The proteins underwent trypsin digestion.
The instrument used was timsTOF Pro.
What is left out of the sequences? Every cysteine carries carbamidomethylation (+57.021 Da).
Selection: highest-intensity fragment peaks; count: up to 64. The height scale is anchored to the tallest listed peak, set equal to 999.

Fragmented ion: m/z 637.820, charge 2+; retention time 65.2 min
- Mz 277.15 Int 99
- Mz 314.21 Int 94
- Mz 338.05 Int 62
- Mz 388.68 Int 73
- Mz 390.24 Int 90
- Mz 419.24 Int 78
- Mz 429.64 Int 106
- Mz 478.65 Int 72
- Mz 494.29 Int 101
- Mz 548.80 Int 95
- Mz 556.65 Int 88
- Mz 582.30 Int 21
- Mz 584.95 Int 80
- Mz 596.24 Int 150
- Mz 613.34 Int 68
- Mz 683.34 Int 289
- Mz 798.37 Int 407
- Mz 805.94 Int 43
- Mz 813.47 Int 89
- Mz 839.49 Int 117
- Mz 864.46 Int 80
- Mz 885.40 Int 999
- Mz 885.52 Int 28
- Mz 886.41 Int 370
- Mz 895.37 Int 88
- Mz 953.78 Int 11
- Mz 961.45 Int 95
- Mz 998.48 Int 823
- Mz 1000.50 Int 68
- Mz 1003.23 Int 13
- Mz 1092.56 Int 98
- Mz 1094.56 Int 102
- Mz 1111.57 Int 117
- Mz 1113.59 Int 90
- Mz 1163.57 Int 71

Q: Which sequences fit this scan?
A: YLLSDTYFPR
How sure: 0.99
Next best: none

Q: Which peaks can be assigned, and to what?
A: y3+ = 419.24, y4+ = 582.30, y5+ = 683.34, y6+ = 798.37, y7+ = 885.40, y8+ = 998.48, y9+ = 1111.57, b2+ = 277.15, b3+ = 390.24, y9-NH3+ = 1094.56